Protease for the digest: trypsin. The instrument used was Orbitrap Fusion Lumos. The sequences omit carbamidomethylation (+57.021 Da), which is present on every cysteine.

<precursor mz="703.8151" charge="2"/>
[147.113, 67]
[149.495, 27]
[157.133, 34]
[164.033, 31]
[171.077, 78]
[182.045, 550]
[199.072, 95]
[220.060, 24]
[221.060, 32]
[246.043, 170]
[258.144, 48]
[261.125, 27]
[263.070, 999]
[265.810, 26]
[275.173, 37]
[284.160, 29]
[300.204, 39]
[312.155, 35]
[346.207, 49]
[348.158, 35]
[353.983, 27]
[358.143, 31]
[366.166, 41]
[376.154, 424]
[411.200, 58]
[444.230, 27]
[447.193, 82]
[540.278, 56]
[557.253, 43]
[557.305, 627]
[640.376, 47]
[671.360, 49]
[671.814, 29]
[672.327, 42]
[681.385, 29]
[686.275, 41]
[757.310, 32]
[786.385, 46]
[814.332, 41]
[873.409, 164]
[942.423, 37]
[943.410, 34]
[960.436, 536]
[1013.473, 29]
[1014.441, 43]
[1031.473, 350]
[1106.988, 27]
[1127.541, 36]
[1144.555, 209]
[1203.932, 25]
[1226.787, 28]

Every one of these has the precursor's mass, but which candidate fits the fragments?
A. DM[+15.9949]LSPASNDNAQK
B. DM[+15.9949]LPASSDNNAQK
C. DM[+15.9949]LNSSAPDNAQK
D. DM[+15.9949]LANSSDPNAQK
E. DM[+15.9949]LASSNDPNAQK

Answer: E
Matched b and y ions stand at 7 for A, 7 for B, 8 for C, 11 for D and 13 for E.

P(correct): 99%
Explained peaks: [(147.113, "y1"), (199.072, "b2-CH4SO"), (258.144, "y2-NH3"), (261.125, "int. M[+15.9949]L"), (263.070, "b2"), (275.173, "y2"), (312.155, "b3-CH4SO"), (346.207, "y3"), (348.158, "a3"), (358.143, "b3-H2O"), (376.154, "b3"), (411.200, "int. PNAQ"), (447.193, "b4"), (540.278, "y5-NH3"), (557.253, "b6-CH4SO"), (557.305, "y5"), (671.814, "prec-CH4SO^2+"), (672.327, "y6"), (786.385, "y7"), (873.409, "y8"), (942.423, "y9-H2O"), (943.410, "y9-NH3"), (960.436, "y9"), (1013.473, "y10-H2O"), (1014.441, "y10-NH3"), (1031.473, "y10"), (1127.541, "y11-NH3"), (1144.555, "y11")]